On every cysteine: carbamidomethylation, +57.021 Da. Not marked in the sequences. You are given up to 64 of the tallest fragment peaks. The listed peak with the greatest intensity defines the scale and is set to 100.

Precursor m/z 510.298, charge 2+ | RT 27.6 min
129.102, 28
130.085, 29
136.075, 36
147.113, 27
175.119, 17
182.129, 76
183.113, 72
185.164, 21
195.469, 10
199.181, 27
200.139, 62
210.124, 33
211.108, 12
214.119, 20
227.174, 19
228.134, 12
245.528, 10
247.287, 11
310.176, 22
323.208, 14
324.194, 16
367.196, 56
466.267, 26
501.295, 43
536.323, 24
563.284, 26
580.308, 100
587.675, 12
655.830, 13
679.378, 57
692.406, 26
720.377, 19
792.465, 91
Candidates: {"QVLVNVGYK": 0.99}
Mods: none; Chemical formula: C47H78N12O13; Explained intensity: 71%; Cleavages seen: 7 of 8; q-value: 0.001; Precursor neutral mass: 1018.581 Da; Residues whose order the peaks leave open: Q1-V2
Explained peaks: y5 (580.308); y7 (792.465); a2 (200.139); y6 (679.378); y3 (367.196); parent-H2O++ (501.295); immonium Y (136.075); b2-H2O (210.124); y1-NH3 (130.085); y1-H2O (129.102); y1 (147.113); y4 (466.267); y5-NH3 (563.284); b7-H2O (692.406); b5-H2O (536.323); y2 (310.176); VN internal (214.119); b3-NH3 (324.194); b3-H2O (323.208); b2-NH3 (211.108); b2 (228.134)

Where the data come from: Protease for the digest: trypsin. How were the spectra acquired? On Q Exactive HF, using HCD.